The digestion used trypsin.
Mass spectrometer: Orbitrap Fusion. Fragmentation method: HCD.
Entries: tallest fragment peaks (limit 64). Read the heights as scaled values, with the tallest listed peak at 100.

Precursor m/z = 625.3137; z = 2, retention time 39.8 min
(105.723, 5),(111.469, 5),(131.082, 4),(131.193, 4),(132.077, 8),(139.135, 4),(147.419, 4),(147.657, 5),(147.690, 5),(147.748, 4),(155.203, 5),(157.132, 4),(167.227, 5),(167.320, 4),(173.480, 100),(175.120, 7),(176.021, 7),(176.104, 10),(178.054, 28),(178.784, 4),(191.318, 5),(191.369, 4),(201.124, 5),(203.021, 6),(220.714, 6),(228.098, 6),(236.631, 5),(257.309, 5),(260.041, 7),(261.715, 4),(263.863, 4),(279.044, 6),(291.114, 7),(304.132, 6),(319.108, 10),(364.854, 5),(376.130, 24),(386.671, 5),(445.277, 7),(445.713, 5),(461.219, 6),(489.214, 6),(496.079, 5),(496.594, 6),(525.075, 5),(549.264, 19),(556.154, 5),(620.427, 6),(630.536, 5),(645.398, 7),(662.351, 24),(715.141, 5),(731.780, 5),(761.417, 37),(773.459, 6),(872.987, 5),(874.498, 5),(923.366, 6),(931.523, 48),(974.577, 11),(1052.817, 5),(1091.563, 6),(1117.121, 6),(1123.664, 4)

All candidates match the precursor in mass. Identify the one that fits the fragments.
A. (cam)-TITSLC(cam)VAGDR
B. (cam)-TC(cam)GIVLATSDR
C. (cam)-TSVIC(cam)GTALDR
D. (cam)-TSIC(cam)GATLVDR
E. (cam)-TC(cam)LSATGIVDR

Best fit: B
Matched b and y ions: 2 for A, 10 for B, 2 for C, 2 for D and 4 for E.

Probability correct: 0.85
Annotated peaks:
131.082 a1
175.120 y1
291.114 a2
319.108 b2
376.130 b3
461.219 a4
489.214 b4
549.264 y5
662.351 y6
761.417 y7
874.498 y8
931.523 y9
1091.563 y10